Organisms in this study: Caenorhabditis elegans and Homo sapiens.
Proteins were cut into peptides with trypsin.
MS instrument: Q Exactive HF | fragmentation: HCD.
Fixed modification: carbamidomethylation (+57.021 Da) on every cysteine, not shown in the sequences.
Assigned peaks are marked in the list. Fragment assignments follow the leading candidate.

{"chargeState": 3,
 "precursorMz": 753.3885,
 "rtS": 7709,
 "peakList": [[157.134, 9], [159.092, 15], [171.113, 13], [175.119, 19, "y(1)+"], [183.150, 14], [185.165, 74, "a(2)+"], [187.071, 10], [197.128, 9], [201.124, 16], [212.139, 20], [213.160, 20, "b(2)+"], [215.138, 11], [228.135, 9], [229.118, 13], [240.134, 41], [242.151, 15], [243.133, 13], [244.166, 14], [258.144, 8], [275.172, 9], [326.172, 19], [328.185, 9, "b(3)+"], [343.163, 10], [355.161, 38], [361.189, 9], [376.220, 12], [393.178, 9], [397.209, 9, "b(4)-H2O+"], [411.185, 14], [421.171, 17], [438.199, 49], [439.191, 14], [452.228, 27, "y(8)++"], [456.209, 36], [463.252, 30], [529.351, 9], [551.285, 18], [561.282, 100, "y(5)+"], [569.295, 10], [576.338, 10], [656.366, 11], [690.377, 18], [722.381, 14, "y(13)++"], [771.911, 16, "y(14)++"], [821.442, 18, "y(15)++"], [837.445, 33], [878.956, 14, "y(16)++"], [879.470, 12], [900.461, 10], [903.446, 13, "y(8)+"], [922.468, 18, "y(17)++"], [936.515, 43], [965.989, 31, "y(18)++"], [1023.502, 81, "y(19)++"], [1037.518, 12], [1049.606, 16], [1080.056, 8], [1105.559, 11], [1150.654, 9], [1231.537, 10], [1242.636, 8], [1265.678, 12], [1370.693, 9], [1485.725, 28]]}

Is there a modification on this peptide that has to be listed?
The answer is no.

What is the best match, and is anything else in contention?
VIDSSDVVVQVVDARDPMGTR
Certainty: 99%